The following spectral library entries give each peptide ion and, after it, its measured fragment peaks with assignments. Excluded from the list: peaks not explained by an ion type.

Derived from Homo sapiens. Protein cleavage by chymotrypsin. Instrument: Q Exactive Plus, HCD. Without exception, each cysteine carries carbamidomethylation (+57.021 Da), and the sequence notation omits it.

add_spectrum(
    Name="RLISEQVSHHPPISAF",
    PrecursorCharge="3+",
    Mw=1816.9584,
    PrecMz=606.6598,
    ions={101.071: (10, "imm. Q"), 102.056: (8, "imm. E"), 110.071: (66, "imm. H"), 120.081: (100, "imm. F"), 166.086: (96, "y1"), 237.123: (23, "y2"), 308.197: (9, "internal PPI"), 395.229: (13, "internal PPIS"), 448.254: (7, "b8-H2O++"), 466.266: (9, "internal PPISA"), 525.787: (7, "b9++"), 585.319: (7, "b10-H2O++"), 585.807: (7, "b10-NH3++"), 594.317: (67, "b10++"), 599.346: (8, "b5"), 631.343: (19, "y6"), 642.839: (22, "b11++"), 727.404: (19, "b6"), 747.915: (13, "b13++"), 782.421: (44, "b14-H2O++"), 791.422: (11, "b14++"), 817.932: (14, "b15-H2O++"), 826.470: (8, "b7"), 826.936: (16, "b15++"), 1050.566: (25, "b9"), 1187.626: (44, "b10")}
)
Conf.: 99%

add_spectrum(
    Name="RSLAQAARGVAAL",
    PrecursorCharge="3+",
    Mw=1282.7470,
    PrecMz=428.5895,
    ions={101.071: (8, "imm. Q"), 132.102: (89, "y1"), 203.139: (16, "y2"), 357.222: (6, "b3"), 447.749: (8, "b9-NH3++"), 456.263: (10, "b9++"), 497.285: (4, "b10-NH3++"), 505.797: (32, "b10++"), 532.803: (8, "b11-NH3++"), 541.314: (100, "b11++"), 556.317: (6, "b5"), 568.319: (8, "b12-NH3++"), 576.833: (97, "b12++"), 586.363: (3, "y6"), 657.403: (5, "y7"), 698.391: (3, "b7"), 728.436: (5, "y8"), 894.485: (4, "b9-NH3")}
)
Conf.: 99%

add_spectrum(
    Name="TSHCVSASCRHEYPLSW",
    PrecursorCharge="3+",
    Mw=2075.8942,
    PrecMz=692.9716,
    ions={110.072: (26, "imm. H"), 136.075: (14, "imm. Y"), 159.091: (34, "imm. W"), 183.149: (23, "internal PL-CO"), 205.096: (68, "y1"), 211.143: (12, "internal PL"), 274.115: (10, "y2-H2O"), 292.128: (100, "y2"), 298.097: (9, "internal HC"), 298.174: (10, "internal PLS"), 326.145: (19, "b3"), 486.178: (11, "b4"), 502.264: (17, "y4"), 585.240: (8, "b5"), 642.271: (22, "b11++"), 672.271: (10, "b6"), 706.793: (54, "b12++"), 738.325: (18, "y12-NH3++"), 788.319: (85, "b13++"), 836.839: (25, "b14++"), 893.388: (20, "b15++"), 927.896: (19, "b16-H2O++")}
)
Conf.: 99%

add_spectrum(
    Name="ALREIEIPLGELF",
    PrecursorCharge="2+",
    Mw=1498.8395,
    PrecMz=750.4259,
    ions={102.055: (9, "imm. E"), 120.081: (21, "imm. F"), 159.077: (2, "internal GE-CO"), 166.086: (17, "y1"), 171.112: (2, "internal LG"), 183.149: (15, "internal IP-CO"), 185.130: (2, "b2"), 187.071: (14, "internal GE"), 211.144: (15, "internal IP"), 215.139: (5, "internal EI-CO"), 225.122: (2, "internal EI-H2O"), 243.134: (5, "internal EI"), 268.166: (10, "internal PLG"), 279.170: (31, "y2"), 300.155: (13, "internal LGE"), 341.230: (2, "b3"), 397.208: (39, "internal PLGE"), 413.243: (5, "b7++"), 447.225: (2, "y4-H2O"), 452.771: (2, "b8-H2O++"), 461.770: (11, "b8++"), 510.290: (14, "internal PLGEL"), 546.820: (7, "b10++"), 583.355: (4, "b5"), 611.344: (3, "b11++"), 611.844: (4, "b11++ M+1"), 657.355: (2, "y6-H2O"), 675.371: (21, "y6"), 684.402: (3, "a6"), 695.377: (3, "b6-NH3"), 712.398: (51, "b6"), 741.413: (2, "parent-H2O++"), 788.455: (2, "y7"), 797.485: (11, "a7"), 825.481: (100, "b7"), 922.527: (2, "b8"), 1007.625: (8, "a9"), 1035.620: (19, "b9"), 1092.640: (16, "b10"), 1193.684: (10, "a11"), 1221.683: (69, "b11")}
)
Conf.: 99%

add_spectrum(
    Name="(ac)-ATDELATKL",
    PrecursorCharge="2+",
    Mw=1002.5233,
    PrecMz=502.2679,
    ions={102.055: (25, "imm. E"), 114.055: (32, "b1"), 132.102: (100, "y1"), 187.108: (9, "a2"), 197.092: (23, "b2-H2O"), 215.102: (25, "b2"), 242.187: (10, "y2-H2O"), 260.196: (83, "y2"), 283.176: (22, "internal ATK-H2O"), 301.187: (14, "internal ATK"), 312.119: (59, "b3-H2O"), 330.130: (21, "b3"), 346.124: (68, "internal TDE"), 361.245: (42, "y3"), 432.281: (67, "y4"), 436.735: (10, "y8-H2O++"), 441.159: (68, "b4-H2O"), 493.261: (17, "parent-H2O++"), 545.367: (39, "y5"), 554.242: (35, "b5-H2O"), 572.256: (24, "b5"), 656.393: (16, "y6-H2O"), 674.407: (42, "y6"), 789.432: (37, "y7"), 872.464: (9, "y8-H2O"), 890.481: (17, "y8")}
)
Conf.: 99%

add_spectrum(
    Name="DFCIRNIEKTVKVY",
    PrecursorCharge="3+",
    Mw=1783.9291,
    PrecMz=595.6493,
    ions={102.055: (22, "imm. E"), 120.081: (79, "imm. F"), 133.043: (15, "imm. C(cam)"), 136.075: (100, "imm. Y"), 182.081: (75, "y1"), 235.106: (80, "a2"), 263.103: (13, "b2"), 263.139: (9, "y2-H2O"), 281.149: (17, "y2"), 329.219: (8, "internal KTV"), 409.244: (16, "y3"), 423.132: (7, "b3"), 428.286: (10, "internal TVKV"), 557.303: (13, "y13+++"), 625.364: (8, "y10++"), 630.313: (7, "b10-H2O++"), 639.315: (11, "b10++"), 679.846: (10, "b11-H2O++"), 681.900: (9, "y11++"), 688.850: (12, "b11++"), 692.324: (7, "b5"), 743.887: (6, "b12-H2O++"), 752.905: (25, "b12++"), 761.927: (19, "y12++"), 793.421: (14, "b13-H2O++"), 802.430: (14, "b13++"), 806.358: (17, "b6"), 1048.487: (22, "b8")}
)
Conf.: 99%